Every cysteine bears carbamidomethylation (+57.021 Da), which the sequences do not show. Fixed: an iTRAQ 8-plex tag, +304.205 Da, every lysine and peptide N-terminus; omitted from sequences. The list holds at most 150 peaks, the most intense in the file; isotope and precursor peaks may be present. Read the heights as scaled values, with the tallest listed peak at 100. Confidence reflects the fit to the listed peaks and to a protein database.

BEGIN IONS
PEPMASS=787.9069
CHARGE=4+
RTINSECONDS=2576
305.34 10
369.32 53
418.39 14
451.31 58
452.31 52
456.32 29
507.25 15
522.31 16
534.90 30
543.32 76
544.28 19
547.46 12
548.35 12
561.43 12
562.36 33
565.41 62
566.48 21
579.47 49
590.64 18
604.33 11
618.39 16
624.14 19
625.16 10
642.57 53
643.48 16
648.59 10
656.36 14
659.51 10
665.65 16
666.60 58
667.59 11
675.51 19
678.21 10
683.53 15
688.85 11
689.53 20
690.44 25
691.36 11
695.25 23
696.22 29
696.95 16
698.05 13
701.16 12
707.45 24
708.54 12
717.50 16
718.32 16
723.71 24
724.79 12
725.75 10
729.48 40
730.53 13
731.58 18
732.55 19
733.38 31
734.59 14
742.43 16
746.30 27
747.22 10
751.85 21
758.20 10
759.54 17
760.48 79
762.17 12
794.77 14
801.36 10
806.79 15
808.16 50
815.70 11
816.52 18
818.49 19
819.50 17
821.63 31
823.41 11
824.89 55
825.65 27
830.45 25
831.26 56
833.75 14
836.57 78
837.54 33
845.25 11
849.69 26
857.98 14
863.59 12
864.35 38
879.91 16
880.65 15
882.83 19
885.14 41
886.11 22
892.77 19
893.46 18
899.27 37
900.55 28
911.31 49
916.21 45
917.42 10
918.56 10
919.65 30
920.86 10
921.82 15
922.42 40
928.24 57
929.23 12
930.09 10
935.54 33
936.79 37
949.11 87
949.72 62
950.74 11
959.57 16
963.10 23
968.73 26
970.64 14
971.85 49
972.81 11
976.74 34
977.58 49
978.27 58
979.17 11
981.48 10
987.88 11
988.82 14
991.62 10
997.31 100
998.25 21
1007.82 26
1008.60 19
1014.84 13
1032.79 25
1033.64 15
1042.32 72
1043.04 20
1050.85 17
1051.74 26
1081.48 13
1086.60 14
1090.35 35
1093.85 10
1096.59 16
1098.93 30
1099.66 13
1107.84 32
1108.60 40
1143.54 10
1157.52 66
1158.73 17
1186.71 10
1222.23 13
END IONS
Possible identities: {"VSSTERPADFSTDASSASLVEQQK": 0.99}
Chemical formula: C119[13C]14H218N36[15N]2O49 | Backbone bonds with an ion: 8 of 23 | Stretches of unproven order: V1-D13, S15-A17, S18-L19
Interpreted peaks:
y1 451.31
y2 579.47
y3 707.45
y4 836.57
y5 935.54
b13^2 849.69
b14^2 885.14
b17^2 1007.82
b19^2 1107.84
b20^2 1157.52
y3 iso1 708.54
y4 iso1 837.54

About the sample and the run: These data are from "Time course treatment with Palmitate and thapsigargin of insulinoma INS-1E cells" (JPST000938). The sample comes from Rattus rattus. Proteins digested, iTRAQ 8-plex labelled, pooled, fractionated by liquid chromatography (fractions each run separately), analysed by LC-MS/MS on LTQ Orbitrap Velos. Sample conditions: material: INS-1E insulinoma cells; strain: INS-1E. Proteolysis was carried out with trypsin. Spectra were acquired by CID fragmentation; the instrument was LTQ Orbitrap Velos. MS2 resolution: low (0.5 m/z tolerance).